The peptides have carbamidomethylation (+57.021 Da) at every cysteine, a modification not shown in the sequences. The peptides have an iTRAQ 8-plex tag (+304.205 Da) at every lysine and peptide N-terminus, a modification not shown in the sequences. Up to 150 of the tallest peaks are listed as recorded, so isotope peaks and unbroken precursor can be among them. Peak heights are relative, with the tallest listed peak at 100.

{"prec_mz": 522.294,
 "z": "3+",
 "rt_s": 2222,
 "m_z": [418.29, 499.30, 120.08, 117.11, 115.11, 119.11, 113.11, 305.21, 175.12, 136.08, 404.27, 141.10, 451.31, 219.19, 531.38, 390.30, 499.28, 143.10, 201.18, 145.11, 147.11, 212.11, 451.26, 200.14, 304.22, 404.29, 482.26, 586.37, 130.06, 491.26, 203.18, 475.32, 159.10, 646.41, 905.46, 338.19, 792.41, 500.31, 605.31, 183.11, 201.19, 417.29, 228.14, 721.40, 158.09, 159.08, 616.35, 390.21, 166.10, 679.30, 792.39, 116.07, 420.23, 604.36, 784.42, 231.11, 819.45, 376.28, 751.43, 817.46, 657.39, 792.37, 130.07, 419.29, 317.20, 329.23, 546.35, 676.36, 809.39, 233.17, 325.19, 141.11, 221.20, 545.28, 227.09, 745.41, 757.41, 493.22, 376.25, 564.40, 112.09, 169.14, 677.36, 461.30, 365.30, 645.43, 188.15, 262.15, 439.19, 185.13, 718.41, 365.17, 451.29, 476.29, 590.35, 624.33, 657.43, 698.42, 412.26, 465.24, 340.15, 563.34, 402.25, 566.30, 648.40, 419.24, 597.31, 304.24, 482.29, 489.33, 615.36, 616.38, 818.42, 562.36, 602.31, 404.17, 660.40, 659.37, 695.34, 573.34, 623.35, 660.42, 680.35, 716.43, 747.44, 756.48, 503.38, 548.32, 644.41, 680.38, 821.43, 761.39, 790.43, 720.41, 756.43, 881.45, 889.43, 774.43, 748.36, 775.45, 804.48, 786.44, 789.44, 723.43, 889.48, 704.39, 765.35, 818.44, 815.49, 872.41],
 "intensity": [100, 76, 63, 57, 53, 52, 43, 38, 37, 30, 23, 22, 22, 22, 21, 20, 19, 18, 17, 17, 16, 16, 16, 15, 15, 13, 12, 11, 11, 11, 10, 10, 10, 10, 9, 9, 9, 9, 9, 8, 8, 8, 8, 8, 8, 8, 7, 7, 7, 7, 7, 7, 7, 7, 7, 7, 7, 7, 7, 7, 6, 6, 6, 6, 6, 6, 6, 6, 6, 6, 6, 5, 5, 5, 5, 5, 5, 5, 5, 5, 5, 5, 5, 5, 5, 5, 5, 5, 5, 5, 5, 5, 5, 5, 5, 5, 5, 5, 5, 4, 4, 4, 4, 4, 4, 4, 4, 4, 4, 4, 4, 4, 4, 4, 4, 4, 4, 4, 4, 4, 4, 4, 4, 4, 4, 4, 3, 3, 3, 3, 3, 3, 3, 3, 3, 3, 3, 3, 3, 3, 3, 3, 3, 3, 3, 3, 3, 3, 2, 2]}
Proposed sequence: LLESGFDPNIR (98%)
Molecular formula: C63[13C]7H113N18[15N]O21
Calculated monoisotopic mass: 1563.8564 Da
Matched intensity: 34%
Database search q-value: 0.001
Protein match: Ankyrin repeat domain 46 (ANKRD46, A0ABI7ZCX1)
Position in protein: 80-90
Precursor neutral mass: 1563.860 Da
Residues the ladder does not order: F6-D7, N9-I10
Peaks accounted for: y(1)+ (175.12), y(3)+ (402.25), y(4)+ (499.30), y(6)+ (761.39), y(7)+ (818.42), y(8)+ (905.46), b(1)+ (418.29), b(2)+ (531.38), b(3)+ (660.42), b(5)+ (804.48), y(1)-NH3+ (158.09), a(1)+ (390.30), a(2)+ (503.38), PNI internal (325.19), immonium R-NH3 (112.09), reporter (113.11), reporter (115.11), reporter (117.11), reporter (119.11)

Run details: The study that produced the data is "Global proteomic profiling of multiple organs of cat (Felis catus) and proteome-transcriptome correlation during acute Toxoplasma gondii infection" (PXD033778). The sample under study is from Felis catus. Recorded for this sample: time: 7 days post-infection. Cleavage enzyme: trypsin. Mass spectrometer: TripleTOF 5600.